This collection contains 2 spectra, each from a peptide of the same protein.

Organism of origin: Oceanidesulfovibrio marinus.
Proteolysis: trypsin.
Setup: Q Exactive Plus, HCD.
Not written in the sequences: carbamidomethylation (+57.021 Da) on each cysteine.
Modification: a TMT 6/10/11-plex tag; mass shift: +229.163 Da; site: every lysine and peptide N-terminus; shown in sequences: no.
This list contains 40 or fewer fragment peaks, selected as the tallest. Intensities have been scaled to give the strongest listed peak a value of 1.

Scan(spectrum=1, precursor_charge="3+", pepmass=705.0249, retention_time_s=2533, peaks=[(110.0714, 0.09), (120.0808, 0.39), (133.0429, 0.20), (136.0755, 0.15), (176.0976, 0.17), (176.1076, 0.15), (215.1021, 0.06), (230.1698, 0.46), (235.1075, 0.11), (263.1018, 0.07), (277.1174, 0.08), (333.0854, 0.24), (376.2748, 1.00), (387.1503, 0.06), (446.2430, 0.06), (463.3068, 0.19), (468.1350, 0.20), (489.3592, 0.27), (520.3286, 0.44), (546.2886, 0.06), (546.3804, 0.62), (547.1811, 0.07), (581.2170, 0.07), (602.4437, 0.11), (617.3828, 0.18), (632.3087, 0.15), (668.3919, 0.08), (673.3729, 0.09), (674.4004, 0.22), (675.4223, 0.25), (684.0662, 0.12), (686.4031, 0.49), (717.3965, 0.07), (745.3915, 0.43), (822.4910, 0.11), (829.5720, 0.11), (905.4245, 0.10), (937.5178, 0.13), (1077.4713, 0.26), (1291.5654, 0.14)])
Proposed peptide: TDEGLCGDVDFEGLK
Probability: 99%
Peaks accounted for:
- 120.0808: imm F
- 133.0429: imm C(cam)
- 215.1021: internal DV
- 230.1698: tag ion
- 235.1075: internal DF-CO
- 263.1018: internal DF
- 277.1174: internal FE
- 333.0854: internal CGD
- 376.2748: y1+
- 387.1503: internal GDVD
- 446.2430: b2+
- 489.3592: y2+
- 546.3804: y3+
- 632.3087: b4+
- 675.4223: y4+
- 717.3965: a5+
- 745.3915: b5+
- 822.4910: y5+
- 905.4245: b6+
- 937.5178: y6+
- 1077.4713: b8+
- 1291.5654: b10+

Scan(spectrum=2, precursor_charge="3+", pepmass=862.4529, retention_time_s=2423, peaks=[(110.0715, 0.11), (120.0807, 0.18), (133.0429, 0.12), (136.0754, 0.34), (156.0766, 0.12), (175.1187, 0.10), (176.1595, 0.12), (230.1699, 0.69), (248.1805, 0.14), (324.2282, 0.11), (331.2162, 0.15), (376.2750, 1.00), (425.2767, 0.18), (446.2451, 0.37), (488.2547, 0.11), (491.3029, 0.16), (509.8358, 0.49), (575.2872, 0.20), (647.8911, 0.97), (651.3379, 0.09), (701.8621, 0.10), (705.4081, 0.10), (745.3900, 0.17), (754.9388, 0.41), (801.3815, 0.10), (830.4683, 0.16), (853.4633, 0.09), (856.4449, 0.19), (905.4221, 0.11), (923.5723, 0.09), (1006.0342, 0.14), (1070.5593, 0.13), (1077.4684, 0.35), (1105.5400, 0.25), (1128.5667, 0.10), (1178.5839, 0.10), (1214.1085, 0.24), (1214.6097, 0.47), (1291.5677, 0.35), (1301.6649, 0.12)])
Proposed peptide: TDEGLCGDVDFEGLKDK
Probability: 99%
Peaks accounted for:
- 120.0807: imm F
- 133.0429: imm C(cam)
- 230.1699: tag ion
- 331.2162: b1+
- 376.2750: y1+
- 446.2451: b2+
- 491.3029: y2+
- 509.8358: y5++
- 575.2872: b3+
- 647.8911: y7++
- 705.4081: y8++
- 745.3900: b5+
- 754.9388: y9++
- 856.4449: p-H2O+++
- 905.4221: b6+
- 1006.0342: y14++
- 1070.5593: y15++
- 1077.4684: b8+
- 1105.5400: b16++
- 1291.5677: b10+

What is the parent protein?
Bifunctional protein FolD (folD, A0ABX6NIS6).

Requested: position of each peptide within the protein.
TDEGLCGDVDFEGLK (237-251), TDEGLCGDVDFEGLKDK (237-253).

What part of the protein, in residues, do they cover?
The protein has 287 residues and they cover 17 of them (6%).